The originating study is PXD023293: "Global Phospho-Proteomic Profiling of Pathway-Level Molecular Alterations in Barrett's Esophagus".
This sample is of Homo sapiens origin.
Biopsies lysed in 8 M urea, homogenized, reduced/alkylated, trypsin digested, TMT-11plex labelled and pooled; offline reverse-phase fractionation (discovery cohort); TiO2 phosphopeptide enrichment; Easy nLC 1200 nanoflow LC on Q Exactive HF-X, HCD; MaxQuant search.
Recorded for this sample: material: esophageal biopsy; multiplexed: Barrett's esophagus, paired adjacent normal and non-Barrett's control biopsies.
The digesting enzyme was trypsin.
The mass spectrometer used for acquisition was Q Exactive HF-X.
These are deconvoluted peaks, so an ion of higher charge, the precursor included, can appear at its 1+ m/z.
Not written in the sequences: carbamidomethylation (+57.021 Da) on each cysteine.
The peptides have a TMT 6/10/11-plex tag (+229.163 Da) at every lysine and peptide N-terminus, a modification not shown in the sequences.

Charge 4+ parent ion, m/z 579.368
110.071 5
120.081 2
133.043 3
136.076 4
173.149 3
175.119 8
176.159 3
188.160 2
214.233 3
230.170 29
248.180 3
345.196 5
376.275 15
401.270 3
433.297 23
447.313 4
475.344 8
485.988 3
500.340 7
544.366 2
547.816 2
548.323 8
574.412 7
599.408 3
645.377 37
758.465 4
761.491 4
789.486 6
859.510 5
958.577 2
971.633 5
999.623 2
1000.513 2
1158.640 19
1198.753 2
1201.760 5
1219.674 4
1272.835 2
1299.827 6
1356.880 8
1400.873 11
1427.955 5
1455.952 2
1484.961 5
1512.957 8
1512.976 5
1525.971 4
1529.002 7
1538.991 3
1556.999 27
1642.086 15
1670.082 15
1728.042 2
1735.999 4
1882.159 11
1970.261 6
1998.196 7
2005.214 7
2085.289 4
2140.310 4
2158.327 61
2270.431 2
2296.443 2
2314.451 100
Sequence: DSKPIKVTLPDGK, 99%
Modifications: only the fixed ones | Molecular formula: C94[13C]16H188N20[15N]4O28 | Calculated mass: 2313.4443 Da | Cleavages seen: 10 of 12 | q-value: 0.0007 | Taxon: Homo sapiens | Neutral mass: 2313.443 Da | Order not shown by the fragments: S2-K3, P4-I5
Explained peaks:
| m/z | ion |
|---|---|
| 376.28 | y1 |
| 433.30 | y2 |
| 548.32 | y3 |
| 645.38 | y4 |
| 758.47 | y5 |
| 859.51 | y6 |
| 958.58 | y7 |
| 1525.97 | y10 |
| 1970.26 | y12 |
| 345.20 | b1 |
| 789.49 | b3 |
| 999.62 | b5 |
| 1356.88 | b6 |
| 1455.95 | b7 |
| 485.99 | b7^3 |
| 1557.00 | b8 |
| 1670.08 | b9 |
| 1882.16 | b11 |
| 1538.99 | b8-H2O |
| 761.49 | a3 |
| 971.63 | a5 |
| 1427.96 | a7 |
| 1529.00 | a8 |
| 1642.09 | a9 |
| 2314.45 | precursor |
| 230.17 | whole tag |